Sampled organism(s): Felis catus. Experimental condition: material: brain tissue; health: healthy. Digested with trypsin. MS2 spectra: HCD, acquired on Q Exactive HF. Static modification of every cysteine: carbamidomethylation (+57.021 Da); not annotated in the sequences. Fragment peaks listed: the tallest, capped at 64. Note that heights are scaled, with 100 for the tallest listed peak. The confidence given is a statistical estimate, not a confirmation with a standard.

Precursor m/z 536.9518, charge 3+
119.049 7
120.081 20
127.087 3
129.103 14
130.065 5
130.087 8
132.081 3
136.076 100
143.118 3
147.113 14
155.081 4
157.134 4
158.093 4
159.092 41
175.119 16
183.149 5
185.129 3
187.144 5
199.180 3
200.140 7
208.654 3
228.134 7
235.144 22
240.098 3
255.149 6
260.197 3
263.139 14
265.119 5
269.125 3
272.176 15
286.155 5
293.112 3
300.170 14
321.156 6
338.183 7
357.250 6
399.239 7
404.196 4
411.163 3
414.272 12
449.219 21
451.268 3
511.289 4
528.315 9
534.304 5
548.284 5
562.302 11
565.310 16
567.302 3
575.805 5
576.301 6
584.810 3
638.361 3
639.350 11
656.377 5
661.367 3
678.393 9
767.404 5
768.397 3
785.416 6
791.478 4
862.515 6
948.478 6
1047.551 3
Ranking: {"YVWLVYEQNGPLK": "99%"}
Modified residues: none | Precursor mass error: -0.8 ppm | Bonds covered: 11 of 12 | Protein match: Phosphatidylethanolamine-binding protein 1 (PEBP1, A0ABI7Z938) | Residues: 163-175 | Species: Felis catus | Neutral mass: 1607.834 Da
Identified fragments:
119.049 7 none
120.081 20 none
127.087 3 int. GP-CO
129.103 14 y1-H2O
130.065 5 none
130.087 8 y1-NH3
132.081 3 none
136.076 100 Imm-Y
143.118 3 none
147.113 14 y1
155.081 4 int. GP
157.134 4 none
158.093 4 none
159.092 41 Imm-W
175.119 16 none
183.149 5 none
185.129 3 none
187.144 5 none
199.180 3 none
200.140 7 none
208.654 3 none
228.134 7 none
235.144 22 a2
240.098 3 none
255.149 6 none
260.197 3 y2
263.139 14 b2
265.119 5 int. YE-CO
269.125 3 int. NGP
272.176 15 int. WL-CO
286.155 5 int. VW
293.112 3 int. YE
300.170 14 int. WL
321.156 6 none
338.183 7 none
357.250 6 y3
399.239 7 int. VWL
404.196 4 none
411.163 3 none
414.272 12 y4
449.219 21 b3
451.268 3 none
511.289 4 y5-NH3
528.315 9 y5
534.304 5 none
548.284 5 none
562.302 11 b4
565.310 16 none
567.302 3 none
575.805 5 none
576.301 6 none
584.810 3 none
638.361 3 none
639.350 11 y6-NH3
656.377 5 y6
661.367 3 b5
678.393 9 none
767.404 5 y7-H2O
768.397 3 y7-NH3
785.416 6 y7
791.478 4 none
862.515 6 none
948.478 6 y8
1047.551 3 y9